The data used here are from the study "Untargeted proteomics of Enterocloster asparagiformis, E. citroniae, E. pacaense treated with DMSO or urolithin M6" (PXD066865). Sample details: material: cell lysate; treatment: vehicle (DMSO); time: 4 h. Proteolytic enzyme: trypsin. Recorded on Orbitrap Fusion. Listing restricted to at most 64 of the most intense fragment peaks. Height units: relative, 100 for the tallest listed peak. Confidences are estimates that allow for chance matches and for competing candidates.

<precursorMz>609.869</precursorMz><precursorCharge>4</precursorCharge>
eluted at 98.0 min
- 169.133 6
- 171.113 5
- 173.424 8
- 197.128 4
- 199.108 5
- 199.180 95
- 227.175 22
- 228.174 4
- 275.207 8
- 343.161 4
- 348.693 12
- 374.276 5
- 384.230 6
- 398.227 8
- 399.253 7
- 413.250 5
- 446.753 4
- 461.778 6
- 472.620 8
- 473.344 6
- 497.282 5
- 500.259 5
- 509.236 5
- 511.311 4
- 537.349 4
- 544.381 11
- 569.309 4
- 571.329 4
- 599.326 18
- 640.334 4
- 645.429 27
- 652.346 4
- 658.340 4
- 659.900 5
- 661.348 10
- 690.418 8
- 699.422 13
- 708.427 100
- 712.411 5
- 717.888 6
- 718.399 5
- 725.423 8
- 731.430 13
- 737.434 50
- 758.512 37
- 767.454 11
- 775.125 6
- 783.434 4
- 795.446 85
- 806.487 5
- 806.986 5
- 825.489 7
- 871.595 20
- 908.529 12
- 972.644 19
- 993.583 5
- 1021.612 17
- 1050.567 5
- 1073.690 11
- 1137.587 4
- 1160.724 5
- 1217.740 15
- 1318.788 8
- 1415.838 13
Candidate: LIGSAQRVPVPTGSTTILTAVVKK, 99%
Cleavages seen: 17 of 23 | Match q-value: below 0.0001 | Observed mass: 2435.447 Da | Residues whose order the peaks leave open: G3-V8
Annotation:
m/z 169.133: internal VP-CO
m/z 171.113: internal IG
m/z 197.128: internal VP
m/z 199.108: internal PT
m/z 199.180: a2
m/z 227.175: b2
m/z 275.207: y2
m/z 343.161: internal PTGS
m/z 374.276: y3
m/z 413.250: b8²⁺
m/z 461.778: b9²⁺
m/z 472.620: y14³⁺
m/z 473.344: y4
m/z 511.311: b10²⁺
m/z 537.349: y10²⁺
m/z 544.381: y5
m/z 645.429: y6
m/z 659.900: y13²⁺
m/z 699.422: y14-H2O²⁺
m/z 708.427: y14²⁺
m/z 737.434: y22³⁺
m/z 758.512: y7
m/z 775.125: y23³⁺
m/z 783.434: b16²⁺
m/z 806.487: y16²⁺
m/z 806.986: y16²⁺ iso1
m/z 825.489: b8
m/z 871.595: y8
m/z 972.644: y9
m/z 1021.612: b10
m/z 1073.690: y10
m/z 1160.724: y11
m/z 1217.740: y12
m/z 1318.788: y13
m/z 1415.838: y14